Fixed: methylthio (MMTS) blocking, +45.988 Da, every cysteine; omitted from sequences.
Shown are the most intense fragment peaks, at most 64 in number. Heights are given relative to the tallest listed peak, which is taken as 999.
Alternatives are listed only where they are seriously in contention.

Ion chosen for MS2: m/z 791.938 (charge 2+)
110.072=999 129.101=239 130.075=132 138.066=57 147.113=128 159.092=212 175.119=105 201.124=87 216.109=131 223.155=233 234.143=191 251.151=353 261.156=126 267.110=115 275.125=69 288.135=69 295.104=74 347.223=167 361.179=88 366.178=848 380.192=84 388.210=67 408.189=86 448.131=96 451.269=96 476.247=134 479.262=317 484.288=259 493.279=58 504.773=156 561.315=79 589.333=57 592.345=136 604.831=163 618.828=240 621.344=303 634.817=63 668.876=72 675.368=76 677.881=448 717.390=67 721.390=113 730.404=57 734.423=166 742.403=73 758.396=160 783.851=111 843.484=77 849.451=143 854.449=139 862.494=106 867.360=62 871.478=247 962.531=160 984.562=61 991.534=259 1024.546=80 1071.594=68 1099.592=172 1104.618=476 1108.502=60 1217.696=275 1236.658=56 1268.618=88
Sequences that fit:
1. VEHLLEQIHHISK 99%
Mods: none | Elemental formula: C71H115N21O20 | Calculated monoisotopic mass: 1581.8627 Da | Cleavages seen: 12 of 12 | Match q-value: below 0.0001 | Protein: Transmembrane emp24 protein transport domain containing 11 (TMED11, A0A8V0Z421) | Protein's organism: Gallus gallus | Neutral mass: 1581.861 Da
Peak assignments: 147.11 [y1 +K] | 234.14 [y2 +S] | 347.22 [y3 +I] | 484.29 [y4 +H] | 621.34 [y5 +H] | 734.42 [y6 +I] | 862.49 [y7 +Q] | 991.53 [y8 +E] | 1104.62 [y9 +L] | 1217.70 [y10 +L] | 677.88 [y11^2 +H] | 742.40 [y12^2 +E] | 366.18 [b3 +VEH] | 479.26 [b4 +L] | 592.35 [b5 +L] | 721.39 [b6 +E] | 849.45 [b7 +Q] | 962.53 [b8 +I] | 1099.59 [b9 +H] | 1236.66 [b10 +H] | 618.83 [b10^2] | 675.37 [b11^2 +I] | 129.10 [y1-H2O] | 668.88 [y11-H2O^2] | 201.12 [a2] | 451.27 [a4] | 1071.59 [a9] | 223.16 [internal HL-CO] | 251.15 [internal HL] | 267.11 [internal EH] | 275.13 [internal HH] | 380.19 [internal EHL] | 388.21 [internal IHH] | 493.28 [internal EHLL] | 110.07 [imm(H)]
Likely interfering peptide: WEDEGLHQISQNK/2 at m/z 792.38, with 261.16 [y2] | 476.25 [y4] | 589.33 [y5] | 717.39 [y6] | 854.45 [y7] | 867.36 [b7] | 1108.50 [b9] | 1268.62 [y11]

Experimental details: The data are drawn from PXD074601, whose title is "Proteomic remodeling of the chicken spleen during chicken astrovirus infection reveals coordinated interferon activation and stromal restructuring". The specimen is from Gallus gallus. Sample conditions: strain: specific-pathogen-free White Leghorn; material: spleen; time: 4 days post-infection. Protease: trypsin. What were the spectra measured on? Q Exactive.